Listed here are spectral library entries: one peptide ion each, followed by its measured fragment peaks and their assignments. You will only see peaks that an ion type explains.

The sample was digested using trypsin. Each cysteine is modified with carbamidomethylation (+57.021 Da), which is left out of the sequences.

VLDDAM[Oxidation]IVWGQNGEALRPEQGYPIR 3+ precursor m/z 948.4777
136.075 / 24 (imm. Y)
175.119 / 6 (y_1)
185.165 / 25 (a_2)
213.159 / 11 (b_2)
302.098 / 7 (int(DDA))
318.145 / 6 (int(GYP))
334.106 / 9 (int(DAM[Oxidation]))
344.144 / 5 (int(LDD))
449.133 / 12 (int(DDAM[Oxidation]))
514.249 / 5 (b_5)
597.284 / 7 (b_6-CH4SO)
650.360 / 7 (y_11++)
661.285 / 16 (b_6)
733.397 / 6 (y_6)
743.392 / 7 (y_13++)
746.369 / 9 (a_7)
774.368 / 7 (b_7)
800.415 / 9 (y_14++)
864.443 / 8 (y_15++)
892.953 / 69 (y_16++)
959.489 / 9 (y_8)
977.488 / 6 (y_17-NH3++)
985.993 / 100 (y_17++)
1035.527 / 81 (y_18++)
1092.069 / 38 (y_19++)
1133.591 / 16 (y_20-CH4SO++)
1165.591 / 13 (y_20++)
1226.623 / 6 (y_22-CH4SO++)
1258.615 / 4 (y_22++)
1284.134 / 14 (y_23-CH4SO++)
1316.131 / 9 (y_23++)
1316.632 / 19 (y_23++ iso1)
ID confidence: 0.99

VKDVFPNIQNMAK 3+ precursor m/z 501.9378
120.081 / 100 (imm. F)
129.102 / 82 (y_1-H2O)
130.086 / 24 (y_1-NH3)
147.112 / 39 (y_1)
218.149 / 16 (y_2)
325.186 / 11 (b_3-H2O)
442.264 / 10 (b_4)
458.236 / 11 (y_8++)
463.231 / 18 (y_4)
490.264 / 15 (int(KDVF))
574.265 / 13 (y_5-NH3)
589.332 / 16 (b_5)
591.291 / 20 (y_5)
704.373 / 16 (y_6)
818.415 / 14 (y_7)
ID confidence: 0.99

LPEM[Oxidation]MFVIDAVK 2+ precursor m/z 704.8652
120.081 / 52 (imm. F)
129.102 / 62 (y_1-H2O)
130.086 / 44 (y_1-NH3)
143.118 / 12 (int(AV-CO))
147.113 / 71 (y_1)
171.112 / 10 (int(AV))
183.149 / 34 (a_2)
187.071 / 10 (int(DA))
199.107 / 26 (int(PE-CO))
201.123 / 24 (int(ID-CO))
211.144 / 27 (b_2)
227.102 / 38 (int(PE))
229.118 / 19 (int(ID))
246.181 / 20 (y_2)
317.218 / 29 (y_3)
340.185 / 13 (b_3)
374.137 / 36 (int(PEM[Oxidation]))
432.245 / 23 (y_4)
505.176 / 12 (int(PEM[Oxidation]M))
545.328 / 28 (y_5)
616.323 / 38 (y_11-CH4SO++)
644.397 / 21 (y_6)
648.321 / 100 (y_11++)
652.243 / 13 (int(PEM[Oxidation]MF))
672.863 / 14 (p-CH4SO++)
751.314 / 20 (int(PEM[Oxidation]MFV))
765.327 / 10 (b_6)
791.466 / 39 (y_7)
864.396 / 28 (b_7)
922.503 / 38 (y_8)
1005.542 / 26 (y_9-CH4SO)
1069.543 / 27 (y_9)
1092.506 / 13 (b_9)
1134.583 / 30 (y_10-CH4SO)
1198.584 / 22 (y_10)
ID confidence: 0.98

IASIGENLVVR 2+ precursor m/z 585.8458
157.133 / 27 (a_2)
158.093 / 1 (y_1-NH3)
159.076 / 2 (int(AS))
173.128 / 25 (int(SI-CO))
175.118 / 9 (y_1)
185.128 / 27 (b_2)
187.071 / 1 (int(GE))
201.123 / 5 (int(SI))
254.149 / 21 (b_3-H2O)
272.160 / 16 (b_3)
274.187 / 6 (y_2)
301.113 / 2 (int(GEN))
373.256 / 7 (y_3)
414.198 / 2 (int(IGEN))
486.340 / 6 (y_4)
600.382 / 15 (y_5)
729.424 / 10 (y_6)
769.418 / 2 (y_7-NH3)
786.445 / 100 (y_7)
899.529 / 18 (y_8)
968.545 / 2 (y_9-H2O)
986.561 / 55 (y_9)
1057.596 / 28 (y_10)
ID confidence: 0.99